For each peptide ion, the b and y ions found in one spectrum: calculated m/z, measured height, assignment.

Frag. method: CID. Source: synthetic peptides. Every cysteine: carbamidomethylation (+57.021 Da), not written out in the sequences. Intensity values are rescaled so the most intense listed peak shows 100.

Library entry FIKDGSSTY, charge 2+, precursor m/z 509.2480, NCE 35
182.081[11](y1) 261.160[21](b2) 283.129[7](y2) 370.161[2](y3) 389.255[2](b3) 418.711[4](b8^2)
561.303[2](b5) 629.241[7](y6) 648.335[4](b6) 735.367[7](b7) 757.336[100](y7) 836.415[26](b8)
870.420[3](y8)

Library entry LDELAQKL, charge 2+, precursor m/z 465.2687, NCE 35
132.102[1](y1) 229.118[72](b2) 230.150[11](y4^2) 260.197[39](y2) 351.213[5](y6^2) 358.161[48](b3)
388.255[28](y3) 399.721[68](b7^2) 408.727[17](y7^2) 459.293[72](y4) 471.245[13](b4) 542.282[27](b5)
572.377[51](y5) 670.341[64](b6) 701.419[100](y6) 798.436[76](b7) 816.446[24](y7)

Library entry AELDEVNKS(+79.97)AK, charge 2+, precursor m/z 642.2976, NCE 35
201.087[16](b2) 218.150[16](y2) 314.171[8](b3) 363.681[1](y6^2) 385.148[19](y3) 428.202[2](y7^2)
429.198[24](b4) 450.227[1](b8^2) 485.716[46](y8^2) 513.243[47](y4) 533.726[30](b9^2) 542.258[86](y9^2)
558.241[100](b5) 569.245[9](b10^2) 606.779[31](y10^2) 627.286[38](y5) 657.309[21](b6) 726.355[25](y6)
771.352[31](b7) 855.397[15](y7) 899.447[75](b8) 970.424[13](y8) 1066.445[25](b9) 1083.508[13](y9)
1137.482[6](b10)

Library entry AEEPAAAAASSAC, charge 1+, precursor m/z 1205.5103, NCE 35
337.118[1](y3) 424.150[1](y4) 495.187[3](y5) 566.224[9](y6) 569.257[1](b6) 637.261[13](y7)
640.294[11](b7) 708.298[6](y8) 711.331[33](b8) 779.335[6](y9) 782.368[50](b9) 869.400[55](b10)
876.388[49](y10) 956.432[33](b11) 1005.431[16](y11) 1027.469[100](b12)

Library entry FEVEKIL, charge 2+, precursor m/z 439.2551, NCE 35
132.102[4](y1) 245.186[3](y2) 277.118[67](b2) 365.721[2](y6^2) 373.281[8](y3) 376.187[8](b3)
502.324[18](y4) 505.229[4](b4) 601.392[100](y5) 633.324[4](b5) 730.435[5](y6) 746.408[22](b6)

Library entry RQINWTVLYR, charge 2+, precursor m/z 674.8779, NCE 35
285.167[10](b2) 338.182[20](y2) 398.251[10](b3) 449.748[20](b7^2) 451.266[30](y3) 476.256[20](y7^2)
512.294[40](b4) 532.798[20](y8^2) 550.335[50](y4) 587.822[50](b9^2) 596.827[50](y9^2) 651.382[100](y5)
698.373[20](b5) 799.421[50](b6) 837.462[20](y6) 898.489[70](b7) 951.505[40](y7) 1011.573[70](b8)
1064.589[60](y8) 1174.637[90](b9) 1192.647[80](y9)